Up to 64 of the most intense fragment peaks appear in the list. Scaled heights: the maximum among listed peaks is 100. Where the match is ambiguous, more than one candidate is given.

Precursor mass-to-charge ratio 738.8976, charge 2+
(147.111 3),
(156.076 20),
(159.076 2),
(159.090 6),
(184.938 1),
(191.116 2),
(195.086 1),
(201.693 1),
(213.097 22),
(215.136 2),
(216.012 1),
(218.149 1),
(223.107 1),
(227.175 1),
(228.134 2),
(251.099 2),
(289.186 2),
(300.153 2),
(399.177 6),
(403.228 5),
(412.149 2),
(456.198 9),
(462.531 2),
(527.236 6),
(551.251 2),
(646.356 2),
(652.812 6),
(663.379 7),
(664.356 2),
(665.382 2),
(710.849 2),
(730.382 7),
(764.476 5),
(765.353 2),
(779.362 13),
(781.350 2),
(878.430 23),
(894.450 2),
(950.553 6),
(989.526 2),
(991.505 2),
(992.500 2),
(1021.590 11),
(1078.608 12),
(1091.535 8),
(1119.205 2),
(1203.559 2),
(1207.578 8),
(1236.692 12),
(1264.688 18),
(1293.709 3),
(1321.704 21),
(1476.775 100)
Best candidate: RIPVQAVWAGWGH, confident, 99%
Modified residues: none | Chemical formula: C70H101N21O15 | Precursor error: +1.4 ppm | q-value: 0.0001 | Precursor neutral mass: 1475.781 Da | Peptide ends: one end was not made by the enzyme | Stretches of unproven order: R1-V7
Annotation:
(147.111 3) [?],
(156.076 20) [y1],
(159.076 2) [?],
(159.090 6) [immonium W],
(184.938 1) [?],
(191.116 2) [?],
(195.086 1) [y2-H2O],
(201.693 1) [?],
(213.097 22) [y2],
(215.136 2) [?],
(216.012 1) [?],
(218.149 1) [?],
(223.107 1) [?],
(227.175 1) [?],
(228.134 2) [int(VQ)],
(251.099 2) [?],
(289.186 2) [?],
(300.153 2) [?],
(399.177 6) [y3],
(403.228 5) [?],
(412.149 2) [?],
(456.198 9) [y4],
(462.531 2) [?],
(527.236 6) [y5],
(551.251 2) [?],
(646.356 2) [?],
(652.812 6) [?],
(663.379 7) [?],
(664.356 2) [?],
(665.382 2) [?],
(710.849 2) [?],
(730.382 7) [parent-NH3²⁺],
(764.476 5) [b7],
(765.353 2) [?],
(779.362 13) [?],
(781.350 2) [?],
(878.430 23) [?],
(894.450 2) [?],
(950.553 6) [b8],
(989.526 2) [?],
(991.505 2) [?],
(992.500 2) [?],
(1021.590 11) [b9],
(1078.608 12) [b10],
(1091.535 8) [?],
(1119.205 2) [?],
(1203.559 2) [?],
(1207.578 8) [?],
(1236.692 12) [a11],
(1264.688 18) [b11],
(1293.709 3) [a12],
(1321.704 21) [b12],
(1476.775 100) [parent]

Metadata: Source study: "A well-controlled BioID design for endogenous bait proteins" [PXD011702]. Sampled organism(s): Homo sapiens. Sample details: strain: HCT116; material: cells; treatment: doxorubicin and biotin; dose: doxorubicin 1 µM; biotin 50 µM; time: 24 h; medium: McCoy's 5A with dialyzed FBS; extract: streptavidin enrichment of biotinylated proteins. Cleaved with trypsin. The data come from Q Exactive. Note that fragments of known charge are reported as if singly charged.